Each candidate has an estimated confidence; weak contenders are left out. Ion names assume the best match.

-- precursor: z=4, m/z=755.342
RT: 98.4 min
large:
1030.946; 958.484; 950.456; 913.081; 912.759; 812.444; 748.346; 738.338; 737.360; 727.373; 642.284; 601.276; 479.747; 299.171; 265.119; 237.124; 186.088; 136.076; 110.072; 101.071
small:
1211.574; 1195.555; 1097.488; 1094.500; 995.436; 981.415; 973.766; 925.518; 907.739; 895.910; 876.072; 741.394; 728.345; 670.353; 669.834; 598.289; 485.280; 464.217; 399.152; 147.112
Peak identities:
  147.112 y1
  464.217 y4
  601.276 y5
  748.346 y6
  958.484 y8
  479.747 y8(2+)
  669.834 y12(2+)
  876.072 y23(3+)
  265.119 b2
  981.415 b17(2+)
  1030.946 b18(2+)
  237.124 a2
  186.088 internal QG
  101.071 Q immonium
  110.072 H immonium
  136.076 Y immonium
Best hit: TYQGPHSTEEVC[Carbamidomethyl]QYHSGVPIFHEGMK
Assignment confidence: 90%
Chemical formula: C132H192N36O42S2
Calculated mass: 3017.3436 Da
Explained intensity: 47%
Bonds covered: 9 of 25
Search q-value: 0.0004
Species: Gallus gallus
Measured neutral mass: 3017.339 Da
Order not shown by the fragments: T1-Y2, G4-Y14, H15-G17, P19-I20, E23-M25

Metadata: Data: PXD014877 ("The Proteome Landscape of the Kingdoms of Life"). Conditions of this sample: organism: Gallus gallus; fraction: high-pH fraction 7. Proteolytic enzyme: trypsin. Instrument and fragmentation method: Q Exactive, HCD.